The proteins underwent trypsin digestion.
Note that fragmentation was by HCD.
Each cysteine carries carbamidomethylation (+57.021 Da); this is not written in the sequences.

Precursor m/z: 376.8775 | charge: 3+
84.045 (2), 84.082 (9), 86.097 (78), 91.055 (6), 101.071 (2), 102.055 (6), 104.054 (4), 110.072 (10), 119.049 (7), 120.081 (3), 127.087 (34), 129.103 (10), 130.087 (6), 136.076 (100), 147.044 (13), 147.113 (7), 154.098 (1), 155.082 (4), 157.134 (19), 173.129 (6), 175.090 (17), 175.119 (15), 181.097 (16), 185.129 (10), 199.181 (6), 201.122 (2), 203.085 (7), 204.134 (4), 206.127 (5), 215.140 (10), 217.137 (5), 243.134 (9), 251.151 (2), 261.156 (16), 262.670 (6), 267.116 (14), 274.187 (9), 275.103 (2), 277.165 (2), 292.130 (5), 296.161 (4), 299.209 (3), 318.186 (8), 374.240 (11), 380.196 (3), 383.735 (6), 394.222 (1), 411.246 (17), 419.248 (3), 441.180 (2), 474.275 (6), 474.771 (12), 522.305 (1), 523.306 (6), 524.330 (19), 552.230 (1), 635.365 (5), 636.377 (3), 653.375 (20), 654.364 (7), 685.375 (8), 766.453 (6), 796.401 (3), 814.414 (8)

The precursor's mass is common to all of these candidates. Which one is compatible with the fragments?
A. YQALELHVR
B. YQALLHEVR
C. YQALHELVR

Chosen: A (YQALELHVR). Ion matches (b and y): 11 for A, 7 for B and 7 for C.

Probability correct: 99%
Matched peaks:
175.12  y1
274.19  y2
411.25  y3
206.13  y3++
524.33  y4
262.67  y4++
653.38  y5
766.45  y6
383.74  y6++
419.25  y7++
292.13  b2
394.22  y3-NH3
635.37  y5-H2O
318.19  y5-H2O++
474.28  y8-H2O++
474.77  y8-NH3++
275.10  b2-NH3
157.13  int AL-CO
185.13  int AL
215.14  int LE-CO
243.13  int LE
251.15  int LH
380.20  int ELH
84.05  Imm-E-H2O
86.10  Imm-L/I
101.07  Imm-Q
102.06  Imm-E
110.07  Imm-H
136.08  Imm-Y